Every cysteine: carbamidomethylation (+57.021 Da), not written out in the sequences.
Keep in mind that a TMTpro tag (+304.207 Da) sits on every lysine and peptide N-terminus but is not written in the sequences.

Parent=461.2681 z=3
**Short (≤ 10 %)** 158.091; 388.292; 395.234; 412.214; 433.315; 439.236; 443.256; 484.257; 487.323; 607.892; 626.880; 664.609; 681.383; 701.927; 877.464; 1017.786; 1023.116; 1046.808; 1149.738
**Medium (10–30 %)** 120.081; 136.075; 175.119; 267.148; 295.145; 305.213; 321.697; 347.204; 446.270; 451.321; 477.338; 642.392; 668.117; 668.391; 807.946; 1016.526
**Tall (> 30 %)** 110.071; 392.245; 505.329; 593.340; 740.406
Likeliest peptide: SLHFFVTAR - 99%
PTMs: only the fixed ones
Elemental formula: C59[13C]7H101N15[15N]2O15
Precursor error: -1.0 ppm
Bond coverage: 7 of 8
From protein: Coagulation factor XIII A chain (F13A1, P00488)
Protein positions: 604-612
Taxon: Homo sapiens
Neutral mass: 1380.782 Da
Cleavage: one end was not made by the enzyme
Ions assigned:
| m/z | ion |
|---|---|
| 110.071 | immonium H |
| 505.329 | b2 |
| 593.340 | y5 |
| 392.245 | b1 |
| 740.406 | y6 |
| 120.081 | immonium F |
| 446.270 | y4 |
| 477.338 | a2 |
| 321.697 | b3(2+) |
| 175.119 | y1 |
| 295.145 | internal FF |
| 642.392 | b3 |
| 347.204 | y3 |
| 305.213 | tag ion |
| 267.148 | internal FF-CO |
| 395.234 | b4(2+) |
| 487.323 | b2-H2O |
| 158.091 | y1-NH3 |
| 877.464 | y7 |
| 439.236 | y7(2+) |

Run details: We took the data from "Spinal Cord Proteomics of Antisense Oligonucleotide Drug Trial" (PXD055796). Source organism: Homo sapiens. Experimental condition: run type: fraction series; material: spinal cord tissue; extract: high-pH reversed-phase peptide fraction; fraction: 28. Cleavage enzyme: trypsin. Measured on Orbitrap Astral (HCD).